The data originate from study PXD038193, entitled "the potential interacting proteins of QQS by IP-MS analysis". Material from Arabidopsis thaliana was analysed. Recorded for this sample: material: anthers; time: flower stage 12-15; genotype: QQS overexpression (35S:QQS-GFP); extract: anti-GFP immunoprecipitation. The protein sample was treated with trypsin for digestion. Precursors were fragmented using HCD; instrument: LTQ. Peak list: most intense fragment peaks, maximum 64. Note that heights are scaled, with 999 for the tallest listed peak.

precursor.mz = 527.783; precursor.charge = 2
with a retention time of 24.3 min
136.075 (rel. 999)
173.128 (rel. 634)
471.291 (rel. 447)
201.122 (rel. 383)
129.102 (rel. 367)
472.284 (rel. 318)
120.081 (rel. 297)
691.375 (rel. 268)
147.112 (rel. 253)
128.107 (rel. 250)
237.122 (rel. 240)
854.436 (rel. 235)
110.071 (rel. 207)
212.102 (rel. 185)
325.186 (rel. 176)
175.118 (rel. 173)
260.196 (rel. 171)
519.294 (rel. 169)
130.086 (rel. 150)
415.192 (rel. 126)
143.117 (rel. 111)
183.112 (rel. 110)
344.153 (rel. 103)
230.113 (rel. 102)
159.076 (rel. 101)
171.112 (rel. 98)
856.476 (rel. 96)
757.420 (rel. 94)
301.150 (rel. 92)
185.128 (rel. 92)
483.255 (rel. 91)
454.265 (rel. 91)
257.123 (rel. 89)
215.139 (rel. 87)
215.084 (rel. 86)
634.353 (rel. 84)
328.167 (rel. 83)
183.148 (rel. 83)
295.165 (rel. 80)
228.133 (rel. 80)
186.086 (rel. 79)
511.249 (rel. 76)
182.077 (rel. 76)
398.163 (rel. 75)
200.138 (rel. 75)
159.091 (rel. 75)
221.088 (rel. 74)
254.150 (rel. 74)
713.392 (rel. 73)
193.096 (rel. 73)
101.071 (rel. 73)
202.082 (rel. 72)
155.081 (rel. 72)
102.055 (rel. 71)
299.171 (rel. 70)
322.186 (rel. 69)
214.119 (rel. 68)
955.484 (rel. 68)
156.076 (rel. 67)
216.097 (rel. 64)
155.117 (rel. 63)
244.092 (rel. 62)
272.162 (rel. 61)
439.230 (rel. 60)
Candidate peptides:
* VTYGYPNLK (prob. 99%)
PTMs: none; Elemental formula: C50H75N11O14; Calculated mass: 1053.5495 Da; Explained intensity: 50%; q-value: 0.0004; Observed mass: 1053.551 Da; Specificity: one end was not made by the enzyme
Assignments: 129.102 [y1-H2O]; 130.086 [y1-NH3]; 136.075 [imm. Y]; 147.112 [y1]; 173.128 [a2]; 183.112 [b2-H2O]; 200.138 [int(NL-CO)]; 201.122 [b2]; 212.102 [int(PN)]; 228.133 [int(NL)]; 260.196 [y2]; 325.186 [int(PNL)]; 454.265 [y4-NH3]; 471.291 [y4]; 634.353 [y5]; 691.375 [y6]; 854.436 [y7]; 955.484 [y8]